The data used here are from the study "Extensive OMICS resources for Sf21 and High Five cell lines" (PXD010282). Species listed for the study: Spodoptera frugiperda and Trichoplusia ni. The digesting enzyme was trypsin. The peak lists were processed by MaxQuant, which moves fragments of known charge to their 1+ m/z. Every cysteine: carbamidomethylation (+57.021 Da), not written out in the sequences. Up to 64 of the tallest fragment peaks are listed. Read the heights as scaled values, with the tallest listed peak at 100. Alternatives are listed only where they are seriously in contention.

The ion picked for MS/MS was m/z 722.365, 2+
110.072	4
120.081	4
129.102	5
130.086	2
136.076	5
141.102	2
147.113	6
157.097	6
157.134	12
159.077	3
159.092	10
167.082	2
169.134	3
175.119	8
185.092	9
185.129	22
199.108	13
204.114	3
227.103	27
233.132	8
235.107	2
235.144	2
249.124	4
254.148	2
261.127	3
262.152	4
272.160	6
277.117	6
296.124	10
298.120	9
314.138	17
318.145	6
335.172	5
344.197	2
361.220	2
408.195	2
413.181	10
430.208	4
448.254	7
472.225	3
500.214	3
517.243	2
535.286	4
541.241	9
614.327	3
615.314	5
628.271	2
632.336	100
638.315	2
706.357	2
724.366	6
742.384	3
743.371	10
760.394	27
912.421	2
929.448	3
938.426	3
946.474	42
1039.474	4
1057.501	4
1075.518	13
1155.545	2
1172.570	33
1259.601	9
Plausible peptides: {"LASPEWQPSSVSR": 0.99}
Modifications: none | Calculated monoisotopic mass: 1442.7154 Da | Backbone bonds with an ion: 11 of 12 | Neutral mass: 1442.715 Da
Peaks accounted for:
m/z 632.336: y6
m/z 946.474: y8
m/z 1172.570: y10
m/z 227.103: int PE
m/z 760.394: y7
m/z 185.129: b2
m/z 314.138: int SPE
m/z 1075.518: y9
m/z 199.108: int PE-CO
m/z 157.134: a2
m/z 296.124: int SPE-H2O
m/z 413.181: int PEW
m/z 159.092: imm(W)
m/z 743.371: y7-NH3
m/z 185.092: int SP
m/z 1259.601: y11
m/z 541.241: int PEWQ
m/z 175.119: y1
m/z 448.254: y4
m/z 157.097: int SP-CO
m/z 272.160: b3
m/z 615.314: y6-NH3
m/z 262.152: y2
m/z 535.286: y5
m/z 1057.501: y9-H2O
m/z 500.214: int SPEW
m/z 929.448: y8-NH3
m/z 159.077: int AS
m/z 742.384: y7-H2O
m/z 614.327: y6-H2O
m/z 1155.545: y10-NH3
m/z 167.082: int SP-H2O
m/z 361.220: y3
m/z 344.197: y3-NH3
m/z 254.148: b3-H2O